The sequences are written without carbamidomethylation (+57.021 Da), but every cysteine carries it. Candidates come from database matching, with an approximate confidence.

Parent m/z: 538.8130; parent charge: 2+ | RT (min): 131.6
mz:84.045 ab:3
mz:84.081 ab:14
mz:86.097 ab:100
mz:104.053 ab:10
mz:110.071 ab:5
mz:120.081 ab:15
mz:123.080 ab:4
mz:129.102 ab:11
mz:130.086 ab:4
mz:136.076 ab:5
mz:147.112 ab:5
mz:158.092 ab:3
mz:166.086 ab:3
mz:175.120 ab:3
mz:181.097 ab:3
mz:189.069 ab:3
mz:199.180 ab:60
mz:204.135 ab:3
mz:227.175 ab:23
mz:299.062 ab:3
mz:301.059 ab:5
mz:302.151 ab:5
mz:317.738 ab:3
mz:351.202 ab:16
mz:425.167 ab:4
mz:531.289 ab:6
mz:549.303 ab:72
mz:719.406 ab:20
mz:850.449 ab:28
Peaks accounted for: y1 +K = 147.112 | y2 +G = 204.135 | y3 +F = 351.202 | y5 +PT = 549.303 | y7 +GI = 719.406 | y8 +M = 850.449 | b2 +LL = 227.175 | y1-H2O = 129.102 | y1-NH3 = 130.086 | y5-H2O = 531.289 | a2 = 199.180 | internal-MG = 189.069 | internal-LMG = 302.151 | immonium K-NH3 = 84.081 | immonium L/I = 86.097 | immonium M = 104.053 | immonium F = 120.081
Match: LLMGIPTFGK 99%
Precursor error: +1.4 ppm
Share of listed intensity explained: 90%

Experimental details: The peptides come from proteins digested with trypsin. Which instrument? Q Exactive Plus.